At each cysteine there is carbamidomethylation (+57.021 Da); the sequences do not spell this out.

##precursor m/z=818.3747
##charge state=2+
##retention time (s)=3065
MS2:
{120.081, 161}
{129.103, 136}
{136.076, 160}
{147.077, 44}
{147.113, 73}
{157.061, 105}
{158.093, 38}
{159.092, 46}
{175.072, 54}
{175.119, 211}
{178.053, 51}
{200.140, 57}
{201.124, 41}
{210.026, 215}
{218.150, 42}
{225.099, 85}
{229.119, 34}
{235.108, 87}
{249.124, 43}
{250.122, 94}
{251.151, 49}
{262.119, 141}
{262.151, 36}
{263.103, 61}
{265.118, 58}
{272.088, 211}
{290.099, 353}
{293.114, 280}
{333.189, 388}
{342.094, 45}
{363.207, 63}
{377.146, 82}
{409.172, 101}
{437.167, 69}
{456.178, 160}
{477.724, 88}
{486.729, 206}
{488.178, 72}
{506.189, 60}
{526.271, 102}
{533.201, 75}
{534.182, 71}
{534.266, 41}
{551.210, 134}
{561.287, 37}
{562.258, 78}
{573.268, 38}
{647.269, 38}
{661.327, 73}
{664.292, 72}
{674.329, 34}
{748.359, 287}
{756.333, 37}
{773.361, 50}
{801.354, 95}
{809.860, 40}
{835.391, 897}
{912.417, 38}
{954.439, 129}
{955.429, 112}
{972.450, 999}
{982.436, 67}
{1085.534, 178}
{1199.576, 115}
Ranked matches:
1. SSDFNIHSSVNDASR (near certain, 99%)
Modifications: none
Precursor error: +3.9 ppm
Matched intensity: 74%
Backbone bonds with an ion: 12 of 14
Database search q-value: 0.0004
Measured neutral mass: 1634.735 Da
Labelled peaks:
| m/z | ion |
|---|---|
| 175.119 | y1 +R |
| 262.151 | y2 +S |
| 333.189 | y3 +A |
| 562.258 | y5 +ND |
| 661.327 | y6 +V |
| 748.359 | y7 +S |
| 835.391 | y8 +S |
| 972.450 | y9 +H |
| 486.729 | y9^2+ |
| 1085.534 | y10 +I |
| 1199.576 | y11 +N |
| 175.072 | b2 +SS |
| 290.099 | b3 +D |
| 437.167 | b4 +F |
| 551.210 | b5 +N |
| 664.292 | b6 +I |
| 801.354 | b7 +H |
| 158.093 | y1-NH3 |
| 954.439 | y9-H2O |
| 955.429 | y9-NH3 |
| 477.724 | y9-H2O^2+ |
| 534.266 | y10-H2O^2+ |
| 157.061 | b2-H2O |
| 272.088 | b3-H2O |
| 533.201 | b5-H2O |
| 534.182 | b5-NH3 |
| 647.269 | b6-NH3 |
| 147.077 | a2 |
| 409.172 | a4 |
| 773.361 | a7 |
| 809.860 | prec-NH3^2+ |
| 225.099 | int. HS |
| 235.108 | int. DF-CO |
| 251.151 | int. IH |
| 262.119 | int. FN |
| 263.103 | int. DF |
| 377.146 | int. DFN |
| 120.081 | imm(F) |

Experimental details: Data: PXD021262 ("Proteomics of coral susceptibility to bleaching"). Cleavage enzyme: trypsin. Note that the data were acquired on Q Exactive with HCD fragmentation.